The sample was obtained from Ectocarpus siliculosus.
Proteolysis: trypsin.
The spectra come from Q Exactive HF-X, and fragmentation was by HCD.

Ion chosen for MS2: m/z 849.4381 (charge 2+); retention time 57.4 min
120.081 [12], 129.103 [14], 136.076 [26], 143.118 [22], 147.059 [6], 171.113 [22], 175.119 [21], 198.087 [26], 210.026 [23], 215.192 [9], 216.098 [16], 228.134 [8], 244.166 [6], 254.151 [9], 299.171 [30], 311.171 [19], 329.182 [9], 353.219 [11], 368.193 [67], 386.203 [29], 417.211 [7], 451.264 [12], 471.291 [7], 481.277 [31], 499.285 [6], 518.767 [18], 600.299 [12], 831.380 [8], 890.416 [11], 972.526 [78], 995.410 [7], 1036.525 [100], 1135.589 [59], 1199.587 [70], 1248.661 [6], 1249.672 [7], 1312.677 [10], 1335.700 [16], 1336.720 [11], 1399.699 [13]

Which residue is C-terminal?
R = arginine.

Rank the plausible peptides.
AVQSIYPM[+15.9949]QNVYIR
Reliability: almost certain

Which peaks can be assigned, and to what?
imm Y	136.076
a2	143.118
b2	171.113
y1	175.119
int QS-H2O	198.087
int QS	216.098
int VQ	228.134
b3	299.171
int QSI-H2O	311.171
int QSI	329.182
b4-H2O	368.193
b4	386.203
y3	451.264
a5	471.291
b5-H2O	481.277
b5	499.285
y8++	518.767
y9++	600.299
y8-CH4SO	972.526
y8	1036.525
y9-CH4SO	1135.589
y9	1199.587
y10	1312.677
y11-CH4SO	1335.700
y11	1399.699